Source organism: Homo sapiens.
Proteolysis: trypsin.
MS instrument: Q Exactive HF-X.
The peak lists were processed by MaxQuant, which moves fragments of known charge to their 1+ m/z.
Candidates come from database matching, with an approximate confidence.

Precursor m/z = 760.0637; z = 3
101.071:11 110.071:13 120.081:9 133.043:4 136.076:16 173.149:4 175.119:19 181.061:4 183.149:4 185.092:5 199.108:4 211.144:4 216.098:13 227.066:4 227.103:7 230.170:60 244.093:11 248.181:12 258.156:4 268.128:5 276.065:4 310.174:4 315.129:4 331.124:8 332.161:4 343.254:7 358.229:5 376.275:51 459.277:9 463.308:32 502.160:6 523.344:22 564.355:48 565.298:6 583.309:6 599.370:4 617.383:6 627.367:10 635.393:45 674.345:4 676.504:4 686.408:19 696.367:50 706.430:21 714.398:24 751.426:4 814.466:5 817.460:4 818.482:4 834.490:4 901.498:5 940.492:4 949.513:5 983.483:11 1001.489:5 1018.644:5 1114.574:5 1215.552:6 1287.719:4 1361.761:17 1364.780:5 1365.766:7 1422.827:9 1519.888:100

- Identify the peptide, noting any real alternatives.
  LPSPTSPFSSLSQDQAATSK[TMT6plex]
Certainty: firm, 99%

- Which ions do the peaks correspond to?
  immonium Q (101.07) | immonium F (120.08) | a2+ (183.15) | b2+ (211.14) | intact tag (230.17) | internal DQA (315.13) | internal SQD (331.12) | internal SPF (332.16) | y1+ (376.28) | y2+ (463.31) | y3+ (564.36) | b6-H2O+ (565.30) | b6+ (583.31) | y4-H2O+ (617.38) | y4+ (635.39) | y11-NH3++ (674.35) | y5+ (706.43) | y6-NH3+ (817.46) | y6+ (834.49) | y7+ (949.51) | b10-H2O+ (983.48) | b10+ (1001.49) | b11+ (1114.57)

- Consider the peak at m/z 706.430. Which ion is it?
  m/z 706.430 represents y5+, namely the last 5 residues (AATSK), charge 1+.

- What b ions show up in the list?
  b2, b6, b10 and b11.

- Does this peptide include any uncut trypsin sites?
  None were missed.